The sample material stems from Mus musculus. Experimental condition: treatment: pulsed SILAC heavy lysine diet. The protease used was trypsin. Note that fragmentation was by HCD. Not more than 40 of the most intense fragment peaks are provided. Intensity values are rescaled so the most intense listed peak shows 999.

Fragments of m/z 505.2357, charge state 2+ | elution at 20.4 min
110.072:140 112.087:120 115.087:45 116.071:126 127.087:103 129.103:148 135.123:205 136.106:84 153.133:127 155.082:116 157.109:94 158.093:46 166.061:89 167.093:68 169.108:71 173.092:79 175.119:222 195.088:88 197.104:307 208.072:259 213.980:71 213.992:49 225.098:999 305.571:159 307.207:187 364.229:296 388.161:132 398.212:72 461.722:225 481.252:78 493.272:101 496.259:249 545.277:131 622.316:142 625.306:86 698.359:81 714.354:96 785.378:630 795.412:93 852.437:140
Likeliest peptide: SHYEEGPGK(+6.02) (high, 99%)
Elemental formula: C37[13C]6H62N12O16 | Monoisotopic mass: 1008.4608 Da | Explained intensity: 58% | Bond coverage: 7 of 8 | Protein match: Cytochrome c oxidase subunit 7C, mitochondrial (Cox7c, P17665) | Residues: 17-25 | Organism: Mus musculus | Neutral mass: 1008.457 Da | Residues whose order the peaks leave open: P7-G8
Peak assignments: {"153.133": "y1+", "307.207": "y3+", "364.229": "y4+", "493.272": "y5+", "622.316": "y6+", "785.378": "y7+", "461.722": "y8++", "225.098": "b2+", "388.161": "b3+", "135.123": "y1-H2O+", "136.106": "y1-NH3+", "197.104": "a2+", "127.087": "int. GP-CO", "155.082": "int. GP", "110.072": "imm(H)"}